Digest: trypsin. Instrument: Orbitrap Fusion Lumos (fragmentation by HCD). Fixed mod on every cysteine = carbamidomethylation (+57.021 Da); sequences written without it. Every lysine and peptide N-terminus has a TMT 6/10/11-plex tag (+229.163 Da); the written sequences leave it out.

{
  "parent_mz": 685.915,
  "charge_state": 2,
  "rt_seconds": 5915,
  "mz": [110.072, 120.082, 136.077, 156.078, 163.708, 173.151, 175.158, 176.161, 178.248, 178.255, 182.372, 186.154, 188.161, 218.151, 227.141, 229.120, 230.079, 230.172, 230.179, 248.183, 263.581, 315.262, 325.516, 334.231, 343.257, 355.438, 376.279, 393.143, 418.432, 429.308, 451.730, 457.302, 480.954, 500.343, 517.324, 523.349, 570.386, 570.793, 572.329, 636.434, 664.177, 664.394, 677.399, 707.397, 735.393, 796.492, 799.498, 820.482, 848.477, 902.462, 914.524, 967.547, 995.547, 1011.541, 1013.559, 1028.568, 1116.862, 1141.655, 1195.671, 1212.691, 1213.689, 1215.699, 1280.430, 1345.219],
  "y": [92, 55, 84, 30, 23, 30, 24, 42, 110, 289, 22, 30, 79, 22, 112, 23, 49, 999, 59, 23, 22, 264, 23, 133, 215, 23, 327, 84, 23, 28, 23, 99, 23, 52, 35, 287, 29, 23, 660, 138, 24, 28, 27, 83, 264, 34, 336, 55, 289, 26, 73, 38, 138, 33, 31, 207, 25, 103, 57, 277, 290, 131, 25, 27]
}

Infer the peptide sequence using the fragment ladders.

From precursor m/z 685.915 and charge 2+, the neutral mass comes to 1369.815 Da.

y series, C-terminal end first, starting from the mass of water plus a proton (19.018):
y1 376.279: +357.261 = K(+229.16)
y2 523.349: +147.070 = F
y3 636.434: +113.085 = L/I
y4 799.498: +163.064 = Y
y5 914.524: +115.026 = D
y6 1028.568: +114.044 = N
MH+ - last y ion: 342.25 = L/I with the terminal +229.16

b series, read from the N-terminus, beginning at a proton (1.007):
b1 343.257: +342.250 = L/I with the terminal +229.16
b2 457.302: +114.045 = N
b3 572.329: +115.027 = D
b4 735.393: +163.064 = Y
b5 848.477: +113.084 = L/I
b6 995.547: +147.070 = F
The gap from the last b ion to the whole peptide (MH+, less water) is 357.27, which corresponds to K(+229.16)

Matched to INDYLFK, 1369.801 Da calc. These steps cannot tell L from I.

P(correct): 99%
Annotated peaks:
120.082 F immonium
136.077 Y immonium
230.079 internal ND
230.172 tag ion
315.262 a1
343.257 b1
376.279 y1
393.143 internal NDY
429.308 a2
457.302 b2
523.349 y2
572.329 b3
636.434 y3
677.399 p-NH3^2
707.397 a4
735.393 b4
799.498 y4
820.482 a5
848.477 b5
914.524 y5
967.547 a6
995.547 b6
1011.541 y6-NH3
1028.568 y6